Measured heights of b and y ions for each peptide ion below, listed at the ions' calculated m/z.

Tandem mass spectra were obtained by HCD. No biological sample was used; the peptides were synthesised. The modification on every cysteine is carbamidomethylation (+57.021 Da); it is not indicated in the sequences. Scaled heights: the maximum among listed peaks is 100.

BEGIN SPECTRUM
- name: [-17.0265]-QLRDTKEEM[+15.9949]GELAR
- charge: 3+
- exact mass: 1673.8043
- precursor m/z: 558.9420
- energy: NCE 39
mass	Abund	Annotation
175.119	36	y1
225.123	5	b2
246.156	18	y2
359.240	39	y3
363.201	3	b6^2+
381.224	10	b3
427.722	38	b7^2+
488.283	15	y4
492.243	13	b8^2+
496.251	52	b4
539.763	2	y9^2+
545.304	100	y5
565.761	2	b9^2+
590.287	2	y10^2+
594.272	2	b10^2+
597.299	45	b5
647.801	1	y11^2+
658.793	1	b11^2+
692.340	11	y6
725.394	39	b6
821.382	6	y7
854.437	11	b7
950.425	4	y8
983.479	4	b8
END SPECTRUM

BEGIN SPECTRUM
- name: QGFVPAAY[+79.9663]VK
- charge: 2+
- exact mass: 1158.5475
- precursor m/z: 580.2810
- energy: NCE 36
mass	Abund	Annotation
147.113	6	y1
186.087	14	b2
246.181	5	y2
333.156	47	b3
364.673	18	y6^2+
414.207	14	y7^2+
432.224	1	b4
489.211	17	y3
560.248	25	y4
631.285	20	y5
728.338	100	y6
827.406	8	y7
974.475	2	y8
1031.496	1	y9
END SPECTRUM

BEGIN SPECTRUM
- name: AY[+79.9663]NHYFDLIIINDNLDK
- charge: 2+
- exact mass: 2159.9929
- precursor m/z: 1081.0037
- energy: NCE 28
mass	Abund	Annotation
262.140	12	y2
489.267	19	y4
566.176	49	b4
718.337	55	y6
729.239	34	b5
831.421	59	y7
866.949	14	y14^2+
944.505	66	y8
991.335	57	b7
1057.589	17	y9
1104.419	36	b8
1170.673	18	y10
1217.503	100	b9
1285.700	33	y11
1330.587	54	b10
1432.768	64	y12
1443.671	46	b11
1595.832	37	y13
END SPECTRUM

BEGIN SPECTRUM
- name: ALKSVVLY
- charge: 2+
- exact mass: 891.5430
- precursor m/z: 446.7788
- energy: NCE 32
mass	Abund	Annotation
182.081	100	y1
185.128	5	b2
295.165	22	y2
313.223	5	b3
400.255	7	b4
499.324	22	b5
598.392	50	b6
708.429	8	y6
711.476	9	b7
END SPECTRUM

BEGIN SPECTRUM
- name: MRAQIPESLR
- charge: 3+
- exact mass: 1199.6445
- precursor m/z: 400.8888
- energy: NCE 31
mass	Abund	Annotation
175.119	15	y1
244.126	4	b4^2+
288.149	5	b2
288.203	2	y2
301.169	29	y5^2+
359.186	8	b3
375.235	27	y3
487.245	90	b4
504.278	30	y4
600.329	13	b5
601.330	100	y5
END SPECTRUM

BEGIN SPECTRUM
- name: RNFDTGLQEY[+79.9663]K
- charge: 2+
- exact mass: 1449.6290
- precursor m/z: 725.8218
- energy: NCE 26
mass	Abund	Annotation
147.113	21	y1
271.151	10	b2
390.142	83	y2
418.220	11	b3
519.185	32	y3
531.254	4	b9^2+
533.247	100	b4
634.294	13	b5
647.244	9	y4
652.769	9	b10^2+
691.316	14	b6
760.328	5	y5
804.400	44	b7
817.349	16	y6
918.397	82	y7
932.458	53	b8
1061.501	79	b9
1180.492	8	y9
1294.535	5	y10
1304.531	23	b10
END SPECTRUM

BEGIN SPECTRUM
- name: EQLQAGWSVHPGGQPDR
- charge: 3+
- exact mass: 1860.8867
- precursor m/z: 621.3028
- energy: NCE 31
mass	Abund	Annotation
175.119	19	y1
258.108	24	b2
363.680	6	y7^2+
371.193	4	b3
387.199	10	y3
432.210	14	y8^2+
481.744	3	y9^2+
525.260	15	y10^2+
572.279	5	y5
618.299	8	y11^2+
629.300	10	y6
646.810	34	y12^2+
682.329	48	y13^2+
726.353	100	y7
738.355	22	b14^2+
746.358	14	y14^2+
802.900	20	y15^2+
844.395	1	b16^2+
863.412	28	y8
962.480	6	y9
1049.512	10	y10
1235.592	1	y11
1292.613	3	y12
1363.650	2	y13
END SPECTRUM

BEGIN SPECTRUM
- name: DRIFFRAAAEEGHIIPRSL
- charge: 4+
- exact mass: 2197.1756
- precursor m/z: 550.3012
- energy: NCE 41
mass	Abund	Annotation
110.071	84	Imm-H
132.102	3	y1
272.135	4	b2
375.235	3	y3
385.219	1	b3
418.261	5	y7^2+
446.772	2	y8^2+
472.288	74	y4
489.269	3	b8^2+
500.916	10	b13^3+
511.293	2	y9^2+
524.788	6	b9^2+
532.288	5	b4
575.814	6	y10^2+
585.372	62	y5
589.309	23	b10^2+
605.328	2	y16^3+
611.333	3	y11^2+
646.852	2	y12^2+
653.831	31	b11^2+
679.356	5	b5
682.341	100	b12^2+
698.456	44	y6
750.871	28	b13^2+
807.413	3	b14^2+
892.536	2	y8
END SPECTRUM

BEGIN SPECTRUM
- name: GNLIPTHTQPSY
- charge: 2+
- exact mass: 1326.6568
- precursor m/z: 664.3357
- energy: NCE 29
mass	Abund	Annotation
172.072	49	b2
182.081	3	y1
269.113	5	y2
285.156	100	b3
366.166	29	y3
398.240	9	b4
465.719	2	y8^2+
494.225	3	y4
732.331	6	y6
833.379	2	y7
834.447	1	b8
930.432	70	y8
962.505	12	b9
1043.516	10	y9
1156.600	1	y10
END SPECTRUM

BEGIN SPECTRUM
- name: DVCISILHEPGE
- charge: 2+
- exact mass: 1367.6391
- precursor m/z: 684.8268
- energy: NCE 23
mass	Abund	Annotation
148.060	7	y1
205.082	3	y2
215.103	21	b2
302.135	35	y3
375.133	94	b3
431.177	7	y4
488.217	24	b4
534.263	3	b9^2+
568.236	29	y5
575.249	12	b5
577.779	100	y10^2+
582.790	1	b10^2+
611.300	3	b11^2+
627.313	2	y11^2+
681.320	34	y6
688.333	4	b6
794.404	19	y7
801.417	5	b7
881.436	100	y8
938.476	6	b8
994.520	31	y9
1067.519	18	b9
1154.551	20	y10
1221.593	2	b11
END SPECTRUM

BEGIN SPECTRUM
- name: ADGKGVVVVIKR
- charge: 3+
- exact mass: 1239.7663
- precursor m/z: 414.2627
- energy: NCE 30
mass	Abund	Annotation
175.119	25	y1
187.071	9	b2
208.653	6	y3^2+
258.187	24	y4^2+
303.214	25	y2
307.721	15	y5^2+
314.177	3	b7^2+
357.255	7	y6^2+
363.711	1	b8^2+
416.298	82	y3
429.209	4	b5
435.300	15	y8^2+
515.366	100	y4
527.858	16	y10^2+
528.278	40	b6
585.372	13	y11^2+
614.435	43	y5
627.346	53	b7
713.503	15	y6
726.414	19	b8
825.483	3	b9
869.593	13	y8
END SPECTRUM

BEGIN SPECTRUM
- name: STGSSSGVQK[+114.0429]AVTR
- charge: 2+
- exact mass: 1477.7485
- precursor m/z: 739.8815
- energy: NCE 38
mass	Abund	Annotation
175.119	24	y1
189.087	37	b2
246.108	10	b3
276.167	33	y2
333.140	8	b4
375.235	22	y3
446.272	54	y4
573.815	8	y10^2+
688.410	58	y5
816.469	95	y6
915.537	31	y7
972.559	100	y8
1059.591	92	y9
1146.623	63	y10
1233.655	12	y11
1290.676	47	y12
END SPECTRUM